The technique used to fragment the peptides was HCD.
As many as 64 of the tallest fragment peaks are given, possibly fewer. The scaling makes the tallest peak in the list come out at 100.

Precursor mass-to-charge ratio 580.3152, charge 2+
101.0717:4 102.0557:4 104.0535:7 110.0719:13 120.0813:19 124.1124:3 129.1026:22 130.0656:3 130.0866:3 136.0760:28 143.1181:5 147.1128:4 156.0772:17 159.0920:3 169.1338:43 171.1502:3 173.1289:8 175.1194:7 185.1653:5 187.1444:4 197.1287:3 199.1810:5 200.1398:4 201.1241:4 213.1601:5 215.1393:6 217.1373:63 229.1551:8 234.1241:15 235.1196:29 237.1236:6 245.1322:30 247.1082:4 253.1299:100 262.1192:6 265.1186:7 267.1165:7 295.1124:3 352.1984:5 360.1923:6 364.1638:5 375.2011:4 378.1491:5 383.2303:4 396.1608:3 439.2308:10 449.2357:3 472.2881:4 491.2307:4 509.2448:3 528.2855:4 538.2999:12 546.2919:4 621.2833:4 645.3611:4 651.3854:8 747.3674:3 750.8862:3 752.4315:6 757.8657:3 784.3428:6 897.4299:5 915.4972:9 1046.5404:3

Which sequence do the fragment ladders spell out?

The precursor has m/z 580.3152 and charge 2+, which gives a neutral mass of 1158.616 Da.

y series, read from the C-terminus, starting from water plus a proton (19.018):
y1 156.0772: +137.0594 = H
y2 253.1299: +97.0527 = P
y3 352.1984: +99.0685 = V
y4 439.2308: +87.0324 = S
y5 538.2999: +99.0691 = V
y6 651.3854: +113.0855 = L/I
y7 752.4315: +101.0461 = T
y8 915.4972: +163.0657 = Y
y9 1046.5404: +131.0432 = M
What is left from the last y ion to MH+: 113.08 = L/I

Reading the b ions from the N-terminus, with a proton (1.007) as the start:
b2 245.1322: +244.1249 = perhaps F + P, or L/I + M (order unknown)
b4 509.2448: +264.1126 = perhaps T + Y (order unknown)

The spectrum is assigned to IMYTLVSVPH, calculated mass 1158.611 Da. The masses do not tell L from I, so that choice is not read from the ladders.

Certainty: 99%
Fragment annotation: 104.0535 [M immonium], 110.0719 [H immonium], 136.0760 [Y immonium], 156.0772 [y1], 169.1338 [VP-CO internal], 185.1653 [LV-CO internal], 187.1444 [TL-CO internal], 197.1287 [VP internal], 213.1601 [LV internal], 215.1393 [TL internal], 217.1373 [a2], 235.1196 [y2-H2O], 237.1236 [YT-CO internal], 245.1322 [b2], 247.1082 [YT-H2O internal], 253.1299 [y2], 265.1186 [YT internal], 267.1165 [MY-CO internal], 295.1124 [MY internal], 352.1984 [y3], 378.1491 [MYT-H2O internal], 383.2303 [VSVP internal], 396.1608 [MYT internal], 439.2308 [y4], 491.2307 [b4-H2O], 509.2448 [b4], 538.2999 [y5], 651.3854 [y6], 752.4315 [y7], 915.4972 [y8], 1046.5404 [y9]